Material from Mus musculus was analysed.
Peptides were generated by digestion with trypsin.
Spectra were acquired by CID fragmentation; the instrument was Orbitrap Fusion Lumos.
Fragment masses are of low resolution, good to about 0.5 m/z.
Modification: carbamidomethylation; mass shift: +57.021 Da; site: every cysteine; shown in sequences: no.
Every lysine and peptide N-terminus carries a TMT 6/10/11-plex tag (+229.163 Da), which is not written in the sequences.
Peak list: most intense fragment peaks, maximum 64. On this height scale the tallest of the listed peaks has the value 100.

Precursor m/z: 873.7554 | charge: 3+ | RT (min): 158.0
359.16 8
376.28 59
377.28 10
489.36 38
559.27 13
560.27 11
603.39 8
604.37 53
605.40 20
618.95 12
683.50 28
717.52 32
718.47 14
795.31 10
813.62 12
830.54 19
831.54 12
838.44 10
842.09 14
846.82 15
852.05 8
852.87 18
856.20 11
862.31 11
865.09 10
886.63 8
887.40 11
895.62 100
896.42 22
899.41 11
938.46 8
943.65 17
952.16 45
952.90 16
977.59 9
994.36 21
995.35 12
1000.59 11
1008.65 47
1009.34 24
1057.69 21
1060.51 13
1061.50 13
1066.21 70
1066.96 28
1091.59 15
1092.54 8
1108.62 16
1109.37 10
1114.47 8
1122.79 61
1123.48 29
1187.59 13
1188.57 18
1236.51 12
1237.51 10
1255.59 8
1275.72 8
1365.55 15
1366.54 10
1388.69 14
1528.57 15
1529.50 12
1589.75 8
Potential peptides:
1) CEM[Oxidation]EAQNQEYNM[Oxidation]LLDIK [99%]
Formula: C104[13C]8H181N25[15N]2O38S3 | Monoisotopic mass: 2618.2432 Da | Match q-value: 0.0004 | Protein's organism: Mus musculus | Residues the ladder does not order: C1-E4, A5-Q6, N7-Q8
What each peak is:
359.16 8 unknown
376.28 59 y1
377.28 10 y1 isotope
489.36 38 y2
559.27 13 unknown
560.27 11 unknown
603.39 8 unknown
604.37 53 y3
605.40 20 y3 isotope
618.95 12 b8^2+ or y8-18^2+
683.50 28 b9^2+ or y9-18^2+
717.52 32 y4
718.47 14 y4 isotope
795.31 10 b4
813.62 12 y11^2+
830.54 19 y5
831.54 12 y5 isotope
838.44 10 unknown
842.09 14 unknown
846.82 15 unknown
852.05 8 unknown
852.87 18 unknown
856.20 11 unknown
862.31 11 unknown
865.09 10 unknown
886.63 8 b12-18^2+
887.40 11 unknown
895.62 100 b12^2+
896.42 22 unknown
899.41 11 unknown
938.46 8 unknown
943.65 17 unknown
952.16 45 b13^2+
952.90 16 unknown
977.59 9 y6
994.36 21 b6
995.35 12 b6 isotope
1000.59 11 unknown
1008.65 47 b14^2+
1009.34 24 unknown
1057.69 21 unknown
1060.51 13 unknown
1061.50 13 unknown
1066.21 70 b15^2+
1066.96 28 unknown
1091.59 15 y7
1092.54 8 y7 isotope
1108.62 16 unknown
1109.37 10 unknown
1114.47 8 unknown
1122.79 61 b16^2+
1123.48 29 unknown
1187.59 13 unknown
1188.57 18 unknown
1236.51 12 b8
1237.51 10 b8 isotope
1255.59 8 unknown
1275.72 8 unknown
1365.55 15 b9
1366.54 10 b9 isotope
1388.69 14 unknown
1528.57 15 b10
1529.50 12 b10 isotope
1589.75 8 unknown